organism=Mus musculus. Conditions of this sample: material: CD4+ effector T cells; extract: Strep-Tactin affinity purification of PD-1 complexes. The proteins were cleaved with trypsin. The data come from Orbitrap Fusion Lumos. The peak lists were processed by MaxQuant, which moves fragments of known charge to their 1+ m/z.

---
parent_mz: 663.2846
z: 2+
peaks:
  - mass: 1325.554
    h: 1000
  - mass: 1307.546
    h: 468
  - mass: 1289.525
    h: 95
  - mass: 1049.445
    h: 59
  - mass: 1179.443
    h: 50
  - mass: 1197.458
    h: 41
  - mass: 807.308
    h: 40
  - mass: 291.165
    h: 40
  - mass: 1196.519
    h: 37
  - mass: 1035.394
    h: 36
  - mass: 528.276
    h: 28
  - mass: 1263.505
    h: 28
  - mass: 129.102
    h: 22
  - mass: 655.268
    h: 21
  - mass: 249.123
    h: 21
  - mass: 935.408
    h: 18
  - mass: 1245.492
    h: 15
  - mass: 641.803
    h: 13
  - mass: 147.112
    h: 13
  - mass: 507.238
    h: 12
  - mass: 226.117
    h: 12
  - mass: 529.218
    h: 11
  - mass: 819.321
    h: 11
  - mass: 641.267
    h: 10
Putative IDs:
1. EFNKYDTDGSK with a sodium ion in place of a proton (+21.982 Da); the site is not settled, probability 90%
Protein: Actin-related protein 3 (Actr3, Q99JY9)
Protein's organism: Mus musculus
Peak assignments: 147.11 is y(1), 291.17 is y(3), 507.24 is y(5), 807.31 is y(7), 935.41 is y(8), 1049.45 is y(9), 1196.52 is y(10), 819.32 is b(6), 1035.39 is b(8), 1179.44 is b(10), 129.10 is y(1)-H2O, 249.12 is a(2), 1325.55 is precursor